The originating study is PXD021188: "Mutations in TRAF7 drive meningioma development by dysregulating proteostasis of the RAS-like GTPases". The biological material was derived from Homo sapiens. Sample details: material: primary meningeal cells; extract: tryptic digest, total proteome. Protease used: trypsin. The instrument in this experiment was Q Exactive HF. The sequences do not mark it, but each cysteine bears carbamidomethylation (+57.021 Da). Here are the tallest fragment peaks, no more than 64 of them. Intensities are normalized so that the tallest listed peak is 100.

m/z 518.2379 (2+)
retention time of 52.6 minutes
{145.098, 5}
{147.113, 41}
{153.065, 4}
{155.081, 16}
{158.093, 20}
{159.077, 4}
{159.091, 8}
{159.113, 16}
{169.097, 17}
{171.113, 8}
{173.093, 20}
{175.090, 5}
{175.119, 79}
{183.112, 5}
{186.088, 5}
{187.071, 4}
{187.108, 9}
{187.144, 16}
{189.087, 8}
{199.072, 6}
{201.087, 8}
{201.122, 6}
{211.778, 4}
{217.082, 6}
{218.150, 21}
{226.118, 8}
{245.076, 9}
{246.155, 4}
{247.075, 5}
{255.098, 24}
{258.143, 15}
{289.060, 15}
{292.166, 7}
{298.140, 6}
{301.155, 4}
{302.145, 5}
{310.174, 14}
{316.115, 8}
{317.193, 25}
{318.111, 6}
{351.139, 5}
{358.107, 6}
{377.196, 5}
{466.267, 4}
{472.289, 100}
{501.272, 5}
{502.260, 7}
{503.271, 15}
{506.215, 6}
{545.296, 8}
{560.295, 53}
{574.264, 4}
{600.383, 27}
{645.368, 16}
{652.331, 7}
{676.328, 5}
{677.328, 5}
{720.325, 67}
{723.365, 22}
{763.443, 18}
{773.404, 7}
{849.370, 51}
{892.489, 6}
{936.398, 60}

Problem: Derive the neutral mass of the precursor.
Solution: Computed: 1034.461 Da. Method: (m/z − 1.00728) × 2.

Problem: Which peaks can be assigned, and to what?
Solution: 175.12 [y1], 246.16 [y2], 317.19 [y3], 503.27 [y4], 560.30 [y5], 720.33 [y6], 849.37 [y7], 936.40 [y8], 187.11 [b2], 158.09 [y1-NH3], 169.10 [b2-H2O], 298.14 [b3-H2O], 159.11 [a2], 189.09 [int. SE-CO], 199.07 [int. SE-H2O], 217.08 [int. SE], 159.09 [imm W]

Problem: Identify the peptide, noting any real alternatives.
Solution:
- VSECGWAAR, almost certain, 99%

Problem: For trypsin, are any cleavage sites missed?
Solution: No missed cleavages.

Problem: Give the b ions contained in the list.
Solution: b2.